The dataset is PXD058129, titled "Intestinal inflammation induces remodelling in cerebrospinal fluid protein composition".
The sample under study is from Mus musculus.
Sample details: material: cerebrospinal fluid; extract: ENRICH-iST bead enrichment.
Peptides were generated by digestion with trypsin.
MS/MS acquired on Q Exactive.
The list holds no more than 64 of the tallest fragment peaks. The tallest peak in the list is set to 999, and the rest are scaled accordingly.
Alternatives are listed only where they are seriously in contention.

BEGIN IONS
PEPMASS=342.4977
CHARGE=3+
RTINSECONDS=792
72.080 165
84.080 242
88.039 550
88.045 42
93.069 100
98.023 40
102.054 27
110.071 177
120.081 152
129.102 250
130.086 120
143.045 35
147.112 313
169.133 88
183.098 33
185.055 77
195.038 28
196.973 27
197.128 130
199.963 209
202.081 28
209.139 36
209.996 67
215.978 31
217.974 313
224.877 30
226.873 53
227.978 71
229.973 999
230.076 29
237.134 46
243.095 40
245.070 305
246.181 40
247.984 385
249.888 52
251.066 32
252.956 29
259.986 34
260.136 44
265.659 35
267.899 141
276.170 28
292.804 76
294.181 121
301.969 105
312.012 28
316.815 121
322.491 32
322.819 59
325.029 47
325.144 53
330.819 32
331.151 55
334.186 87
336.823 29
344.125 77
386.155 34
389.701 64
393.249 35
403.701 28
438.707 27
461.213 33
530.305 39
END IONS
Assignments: imm(V) 72.08; imm(K-NH3) 84.08; a1 88.04; imm(E) 102.05; imm(H) 110.07; imm(F) 120.08; y1-H2O 129.10; y1-NH3 130.09; y1 147.11; y3++ 197.13; a2 202.08; b2 230.08; y4++ 265.66; y2-H2O 276.17; y2 294.18; y5++ 334.19; p-NH3+++ 336.82; y6-H2O++ 389.70; y3 393.25; y4 530.31
Peptide matches:
- DNEHHVFK (confidence 99%)
Modified residues: none | Molecular formula: C45H64N14O14 | Mass error: -1.3 ppm | Explained intensity: 38% | Bonds covered: 6 of 7 | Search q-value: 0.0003 | Order not shown by the fragments: D1-N2